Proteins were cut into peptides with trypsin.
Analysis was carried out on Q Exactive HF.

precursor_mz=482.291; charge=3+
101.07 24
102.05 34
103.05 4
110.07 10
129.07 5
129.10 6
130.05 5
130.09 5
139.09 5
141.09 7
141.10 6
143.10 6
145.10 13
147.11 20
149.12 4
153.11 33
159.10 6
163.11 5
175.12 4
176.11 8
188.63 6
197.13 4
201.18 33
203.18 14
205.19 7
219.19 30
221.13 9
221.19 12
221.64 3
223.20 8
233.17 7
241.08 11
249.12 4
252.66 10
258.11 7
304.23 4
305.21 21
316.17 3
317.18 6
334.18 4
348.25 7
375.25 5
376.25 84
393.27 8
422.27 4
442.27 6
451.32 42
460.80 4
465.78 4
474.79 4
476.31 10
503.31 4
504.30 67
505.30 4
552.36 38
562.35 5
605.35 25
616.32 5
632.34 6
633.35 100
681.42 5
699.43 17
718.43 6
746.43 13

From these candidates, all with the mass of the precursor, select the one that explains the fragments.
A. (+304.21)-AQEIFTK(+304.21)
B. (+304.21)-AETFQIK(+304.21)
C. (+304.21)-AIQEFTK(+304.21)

A

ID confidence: 0.99
Peak labels: 101.07 -> imm(Q); 102.05 -> imm(E); 221.13 -> int(FT-28); 249.12 -> int(FT); 305.21 -> cleaved tag; 348.25 -> a1; 376.25 -> b1; 451.32 -> y1; 476.31 -> a2; 504.30 -> b2; 552.36 -> y2; 605.35 -> a3; 616.32 -> b3-17; 633.35 -> b3; 681.42 -> y3-18; 699.43 -> y3; 718.43 -> a4; 746.43 -> b4